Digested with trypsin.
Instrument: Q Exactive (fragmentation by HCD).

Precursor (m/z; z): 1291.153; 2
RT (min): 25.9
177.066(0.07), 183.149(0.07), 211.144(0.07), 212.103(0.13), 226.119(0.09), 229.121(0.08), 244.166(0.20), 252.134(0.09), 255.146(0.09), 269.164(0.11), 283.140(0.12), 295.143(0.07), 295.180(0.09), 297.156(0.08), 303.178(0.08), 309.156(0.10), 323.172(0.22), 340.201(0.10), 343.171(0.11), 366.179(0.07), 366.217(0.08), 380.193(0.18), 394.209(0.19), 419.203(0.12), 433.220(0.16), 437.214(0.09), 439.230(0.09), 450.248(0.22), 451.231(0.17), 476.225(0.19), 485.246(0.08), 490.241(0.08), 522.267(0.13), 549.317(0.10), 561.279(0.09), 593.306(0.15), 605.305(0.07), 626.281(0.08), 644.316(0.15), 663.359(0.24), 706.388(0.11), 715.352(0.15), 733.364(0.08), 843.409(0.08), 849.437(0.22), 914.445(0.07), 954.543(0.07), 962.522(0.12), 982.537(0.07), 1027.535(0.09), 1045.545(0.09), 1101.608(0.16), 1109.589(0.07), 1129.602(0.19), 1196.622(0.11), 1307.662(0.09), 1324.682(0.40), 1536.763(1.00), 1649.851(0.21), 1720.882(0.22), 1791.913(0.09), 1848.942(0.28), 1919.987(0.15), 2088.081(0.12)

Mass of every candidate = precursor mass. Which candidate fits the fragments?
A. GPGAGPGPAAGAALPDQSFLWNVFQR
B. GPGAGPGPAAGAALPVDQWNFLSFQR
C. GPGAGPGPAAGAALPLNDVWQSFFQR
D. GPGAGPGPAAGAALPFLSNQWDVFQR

It is A, GPGAGPGPAAGAALPDQSFLWNVFQR. The b and y ions that match come to 21 for A, 14 for B, 14 for C and 15 for D.

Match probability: 99%
Peaks accounted for:
mz,ion
183.149,int. LP-CO
211.144,int. LP
212.103,b3
226.119,int. PGA
252.134,int. PGP
255.146,a4
283.140,b4
297.156,int. GPAA
303.178,y2
309.156,int. GPGP
323.172,int. PGPA
380.193,int. PGAGP
394.209,int. PGPAA
419.203,b6-H2O
433.220,y3-NH3
437.214,b6
439.230,int. PAAGAA
450.248,y3
451.231,int. PGPAAG
476.225,b7-H2O
549.317,y4
561.279,int. FLWN
644.316,b9-H2O
663.359,y5
715.352,b10-H2O
733.364,b10
843.409,b12-H2O
849.437,y6
914.445,b13-H2O
962.522,y7
1027.535,b14-H2O
1045.545,b14
1109.589,y8
1196.622,y9
1307.662,y10-NH3
1324.682,y10
1536.763,y12
1649.851,y13
1720.882,y14
1791.913,y15
1848.942,y16
1919.987,y17
2088.081,y19